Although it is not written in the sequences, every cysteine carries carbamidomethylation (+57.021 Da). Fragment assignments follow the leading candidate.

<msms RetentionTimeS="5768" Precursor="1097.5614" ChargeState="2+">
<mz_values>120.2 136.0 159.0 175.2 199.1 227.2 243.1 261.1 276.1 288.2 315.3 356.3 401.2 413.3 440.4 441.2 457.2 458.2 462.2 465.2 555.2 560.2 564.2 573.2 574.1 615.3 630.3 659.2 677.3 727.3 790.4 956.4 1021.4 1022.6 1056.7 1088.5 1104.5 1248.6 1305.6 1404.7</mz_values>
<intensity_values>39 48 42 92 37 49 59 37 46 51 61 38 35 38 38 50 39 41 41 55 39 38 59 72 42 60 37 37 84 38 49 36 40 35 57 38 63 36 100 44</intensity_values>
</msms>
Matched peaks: 175.2 [y1 +R]; 1104.5 [y12]; 1248.6 [y14 +SG]; 1305.6 [y15 +G]; 1404.7 [y16 +V]; 465.2 [b4]; 564.2 [b5 +V]; 677.3 [b6 +L]; 790.4 [b7 +I]; 659.2 [b6-H2O]; 159.0 [a2]; 1088.5 [precursor-H2O++]; 136.0 [Imm-Y]
Best candidate: DAYDVLIVGSGPAGAAAAVYSAR, probability 0.90
Mods: none
Cleavages seen: 8 of 22
Measured neutral mass: 2193.108 Da
Order not fixed by the main ion series: D1-D4, S10-G11, P12-A22

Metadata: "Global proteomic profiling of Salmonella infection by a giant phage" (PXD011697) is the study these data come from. Recorded for this sample: organism: Salmonella enterica serovar Typhimurium; material: cells; medium: M9CA medium with glucose. Cleaved with trypsin. For these measurements the instrument was Orbitrap Fusion Lumos. MS2 resolution: low (0.5 m/z tolerance).